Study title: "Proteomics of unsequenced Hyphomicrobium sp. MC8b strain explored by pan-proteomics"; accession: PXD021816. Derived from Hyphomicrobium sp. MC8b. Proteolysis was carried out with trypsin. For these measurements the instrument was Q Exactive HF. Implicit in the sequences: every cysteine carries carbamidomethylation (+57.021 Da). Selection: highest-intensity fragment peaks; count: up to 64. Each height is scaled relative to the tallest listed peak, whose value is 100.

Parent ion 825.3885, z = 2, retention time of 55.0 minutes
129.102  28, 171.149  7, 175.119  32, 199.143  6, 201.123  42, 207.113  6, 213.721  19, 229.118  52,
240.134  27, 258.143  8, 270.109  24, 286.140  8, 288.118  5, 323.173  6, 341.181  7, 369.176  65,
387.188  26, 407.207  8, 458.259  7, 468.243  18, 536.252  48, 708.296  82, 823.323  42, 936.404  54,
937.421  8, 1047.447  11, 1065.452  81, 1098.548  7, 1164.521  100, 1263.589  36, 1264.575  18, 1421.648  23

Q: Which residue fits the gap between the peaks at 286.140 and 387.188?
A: Difference 101.048, in line with threonine (T) (residue mass 101.048).

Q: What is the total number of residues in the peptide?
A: 15 residues in total.

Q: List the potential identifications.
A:
1) VEGTVVELDGDEMTR (confidence 99%)

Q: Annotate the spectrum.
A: 171.149 int VV-CO, 175.119 y1, 199.143 int VV, 201.123 a2, 229.118 b2, 258.143 a3, 270.109 int EGT-H2O, 286.140 b3, 288.118 int EGT, 369.176 b4-H2O, 387.188 b4, 407.207 y3, 468.243 b5-H2O, 536.252 y4, 708.296 y6, 823.323 y7, 936.404 y8, 1047.447 y9-H2O, 1065.452 y9, 1164.521 y10, 1263.589 y11, 1421.648 y13

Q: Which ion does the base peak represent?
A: Peak at m/z 1164.521, assigned y10: the last 10 residues (VELDGDEMTR), charge 1+.

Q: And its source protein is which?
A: Isocitrate dehydrogenase [NADP] (SAMN04488557_1173, A0A1I7N371, Hyphomicrobium facile), residues 6 to 20 (shared; other genes: 1).

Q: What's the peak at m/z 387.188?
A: The peak at m/z 387.188 comes from b4, that is, the first 4 residues (VEGT), charge 1+.

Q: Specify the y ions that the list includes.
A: y1, y3, y4, y6, y7, y8, y9, y10, y11 and y13.